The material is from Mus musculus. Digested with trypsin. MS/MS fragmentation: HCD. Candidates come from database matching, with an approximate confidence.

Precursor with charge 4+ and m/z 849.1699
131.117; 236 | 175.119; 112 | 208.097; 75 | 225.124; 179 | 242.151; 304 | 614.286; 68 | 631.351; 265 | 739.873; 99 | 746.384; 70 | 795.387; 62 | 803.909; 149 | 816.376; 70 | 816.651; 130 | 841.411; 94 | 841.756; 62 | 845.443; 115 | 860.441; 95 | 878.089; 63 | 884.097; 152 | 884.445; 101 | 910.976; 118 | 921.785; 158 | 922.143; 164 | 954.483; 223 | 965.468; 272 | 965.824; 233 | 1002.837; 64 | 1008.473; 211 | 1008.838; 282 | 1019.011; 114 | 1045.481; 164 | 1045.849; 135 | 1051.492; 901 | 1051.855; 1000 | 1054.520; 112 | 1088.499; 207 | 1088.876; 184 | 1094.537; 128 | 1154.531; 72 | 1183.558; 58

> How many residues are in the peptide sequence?
Its length is 29 residues.

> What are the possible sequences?
LQEEMLQREEAESTLQSFRQDVDNASLAR
Chance of being right: 99%
Not ruled out: none found

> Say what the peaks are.
175.119  y(1)
225.124  b(2)-NH3
242.151  b(2)
631.351  y(6)
739.873  y(13)^2
746.384  y(7)
795.387  y(14)-NH3^2
803.909  y(14)^2
841.411  y(22)^3
845.443  y(8)
860.441  y(15)^2
884.097  y(23)^3
910.976  y(16)^2
921.785  b(23)^3
954.483  y(17)^2
965.468  y(25)^3
1008.473  y(26)^3
1019.011  y(18)^2
1051.492  y(27)^3
1054.520  y(19)^2
1183.558  y(21)^2